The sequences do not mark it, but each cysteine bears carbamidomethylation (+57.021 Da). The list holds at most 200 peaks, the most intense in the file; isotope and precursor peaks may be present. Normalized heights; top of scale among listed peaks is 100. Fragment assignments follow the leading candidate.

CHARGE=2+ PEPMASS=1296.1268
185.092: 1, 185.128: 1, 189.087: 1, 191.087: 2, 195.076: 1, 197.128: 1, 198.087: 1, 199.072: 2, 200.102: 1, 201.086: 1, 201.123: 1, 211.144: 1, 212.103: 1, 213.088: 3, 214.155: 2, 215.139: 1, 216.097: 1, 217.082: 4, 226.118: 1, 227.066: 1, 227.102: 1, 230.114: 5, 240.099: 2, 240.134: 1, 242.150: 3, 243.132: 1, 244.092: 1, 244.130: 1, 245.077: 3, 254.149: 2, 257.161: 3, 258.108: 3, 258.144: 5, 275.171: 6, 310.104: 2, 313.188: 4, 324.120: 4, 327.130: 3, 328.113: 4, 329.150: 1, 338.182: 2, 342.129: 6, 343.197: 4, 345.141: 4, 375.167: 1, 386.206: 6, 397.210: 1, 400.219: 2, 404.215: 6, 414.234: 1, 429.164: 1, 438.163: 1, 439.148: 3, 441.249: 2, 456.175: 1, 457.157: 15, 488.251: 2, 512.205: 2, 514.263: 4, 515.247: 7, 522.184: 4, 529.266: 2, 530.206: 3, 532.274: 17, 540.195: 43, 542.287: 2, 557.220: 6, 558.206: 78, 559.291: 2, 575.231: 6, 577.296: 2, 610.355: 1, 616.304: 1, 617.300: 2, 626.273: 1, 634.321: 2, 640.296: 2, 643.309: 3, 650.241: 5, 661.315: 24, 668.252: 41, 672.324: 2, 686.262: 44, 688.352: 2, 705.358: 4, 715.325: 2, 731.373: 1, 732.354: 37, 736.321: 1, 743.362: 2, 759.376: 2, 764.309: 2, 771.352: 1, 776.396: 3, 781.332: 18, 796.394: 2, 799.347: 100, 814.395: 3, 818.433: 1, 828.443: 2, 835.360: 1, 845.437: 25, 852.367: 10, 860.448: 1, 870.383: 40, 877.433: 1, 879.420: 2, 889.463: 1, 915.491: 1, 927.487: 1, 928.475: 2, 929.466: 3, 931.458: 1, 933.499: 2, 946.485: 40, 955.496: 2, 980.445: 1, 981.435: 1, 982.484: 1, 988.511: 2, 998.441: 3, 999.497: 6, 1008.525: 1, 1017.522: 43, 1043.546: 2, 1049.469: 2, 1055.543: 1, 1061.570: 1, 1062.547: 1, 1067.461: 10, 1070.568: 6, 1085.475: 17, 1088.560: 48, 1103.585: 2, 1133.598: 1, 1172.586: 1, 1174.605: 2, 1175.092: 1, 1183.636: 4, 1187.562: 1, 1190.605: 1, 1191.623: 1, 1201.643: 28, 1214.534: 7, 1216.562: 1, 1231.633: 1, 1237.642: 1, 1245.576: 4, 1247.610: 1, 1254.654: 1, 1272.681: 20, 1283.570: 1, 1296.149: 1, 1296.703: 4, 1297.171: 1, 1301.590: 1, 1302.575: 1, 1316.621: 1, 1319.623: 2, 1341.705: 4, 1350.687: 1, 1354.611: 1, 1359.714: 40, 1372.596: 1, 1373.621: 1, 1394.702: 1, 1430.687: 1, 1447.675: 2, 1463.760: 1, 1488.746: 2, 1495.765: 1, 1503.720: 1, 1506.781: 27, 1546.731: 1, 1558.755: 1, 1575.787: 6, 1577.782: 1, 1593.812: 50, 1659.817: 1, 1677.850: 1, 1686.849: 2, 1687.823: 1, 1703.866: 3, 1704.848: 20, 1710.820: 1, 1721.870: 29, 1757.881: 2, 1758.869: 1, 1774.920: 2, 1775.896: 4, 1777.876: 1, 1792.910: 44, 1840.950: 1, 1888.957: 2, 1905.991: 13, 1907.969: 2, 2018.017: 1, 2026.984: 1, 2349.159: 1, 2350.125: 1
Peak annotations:
  185.092 a2
  185.128 LA internal
  189.087 DT-CO internal
  195.076 b2-H2O
  197.128 TL-H2O internal
  198.087 QS-H2O internal
  199.072 DT-H2O internal
  200.102 AQ internal
  201.086 AE internal
  212.103 TQ-H2O internal
  213.088 b2
  214.155 QL-CO internal
  215.139 TL internal
  216.097 QS internal
  217.082 DT internal
  226.118 AAT-H2O internal
  227.066 ED-H2O internal
  230.114 TQ internal
  240.099 EQ-H2O internal
  242.150 QL internal
  244.130 AAT internal
  245.077 ED internal
  257.161 y2-H2O
  258.108 EQ internal
  258.144 y2-NH3
  275.171 y2
  313.188 QLA internal
  324.120 b3-H2O
  327.130 DTQ-H2O internal
  342.129 b3
  343.197 TQL internal
  345.141 DTQ internal
  386.206 y3-H2O
  400.219 LAQS internal
  404.215 y3
  414.234 TQLA internal
  429.164 a4
  439.148 b4-H2O
  441.249 QLAQ internal
  457.157 b4
  514.263 y4-H2O
  515.247 y4-NH3
  530.206 a5
  532.274 y4
  540.195 b5-H2O
  558.206 b5
  643.309 y5-H2O
  661.315 y5
  668.252 b6-H2O
  686.262 b6
  715.325 y6-NH3
  732.354 y6
  771.352 a7
  781.332 b7-H2O
  799.347 b7
  845.437 y7
  852.367 b8-H2O
  870.383 b8
  928.475 y8-H2O
  929.466 y8-NH3
  946.485 y8
  998.441 b9
  1008.525 y19-H2O^2+
  1017.522 y9
  1067.461 b10-H2O
  1085.475 b10
  1088.560 y10
  1183.636 y11-H2O
  1201.643 y11
  1214.534 b11-H2O
  1272.681 y12
  1341.705 y13-H2O
  1359.714 y13
  1372.596 b13-H2O
  1506.781 y14
  1593.812 y15
  1703.866 y16-H2O
  1704.848 y16-NH3
  1721.870 y16
  1775.896 y17-NH3
  1792.910 y17
  1888.957 y18-NH3
  1905.991 y18
Assignment: (pyro)-QTEDTQLAQSFSALAATLAEQEQK
Probability correct: 99%
Formula: C110H175N29O43; Monoisotopic mass: 2590.2399 Da; Precursor error: -0.3 ppm; Intensity explained: 85%; Backbone bonds with an ion: 21 of 23; Protein match: Isocitrate dehydrogenase [NADP] (icd2, A0ABY3ZAJ5); Precursor neutral mass: 2590.239 Da

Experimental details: Organism of origin: Streptomyces rimosus subsp. rimosus. Sample details: material: cells. The protease used was trypsin. The instrument was Q Exactive HF. Fragment peaks have been charge-reduced to 1+ wherever their charge could be determined.